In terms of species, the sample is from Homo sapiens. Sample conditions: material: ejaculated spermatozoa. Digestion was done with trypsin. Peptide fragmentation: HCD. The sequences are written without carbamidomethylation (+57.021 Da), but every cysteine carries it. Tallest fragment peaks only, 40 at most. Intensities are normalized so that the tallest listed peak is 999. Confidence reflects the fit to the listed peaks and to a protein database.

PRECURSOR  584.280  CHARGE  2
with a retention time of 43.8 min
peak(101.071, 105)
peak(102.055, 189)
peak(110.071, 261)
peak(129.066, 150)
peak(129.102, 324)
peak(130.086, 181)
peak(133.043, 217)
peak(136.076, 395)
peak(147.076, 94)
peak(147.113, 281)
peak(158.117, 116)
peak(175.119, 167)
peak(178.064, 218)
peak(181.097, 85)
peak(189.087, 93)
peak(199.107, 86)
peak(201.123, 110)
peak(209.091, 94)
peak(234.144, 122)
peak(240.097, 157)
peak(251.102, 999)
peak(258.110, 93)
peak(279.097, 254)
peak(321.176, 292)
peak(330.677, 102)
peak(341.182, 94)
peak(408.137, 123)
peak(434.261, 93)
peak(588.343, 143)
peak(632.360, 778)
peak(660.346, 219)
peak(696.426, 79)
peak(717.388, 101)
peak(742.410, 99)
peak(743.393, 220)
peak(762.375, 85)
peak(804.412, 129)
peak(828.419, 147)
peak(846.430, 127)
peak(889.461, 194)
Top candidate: N(+0.98)YEQPTISSK
Match probability: 0.99
Mods: deamidation on N1
Formula: C50H78N12O20
Bonds covered: 7 of 9
Organism: Homo sapiens
Neutral mass: 1166.545 Da
Stretches of unproven order: N1-Y2, P5-T6
Annotation: [(101.07, "imm. Q"), (102.06, "imm. E"), (129.10, "y1-H2O"), (130.09, "y1-NH3"), (136.08, "imm. Y"), (147.11, "y1"), (181.10, "internal-PT-H2O"), (199.11, "internal-PT"), (201.12, "internal-IS"), (234.14, "y2"), (240.10, "internal-EQ-H2O"), (251.10, "a2"), (258.11, "internal-EQ"), (279.10, "b2"), (321.18, "y3"), (408.14, "b3"), (434.26, "y4"), (632.36, "y6"), (742.41, "y7-H2O"), (743.39, "y7-NH3"), (889.46, "y8")]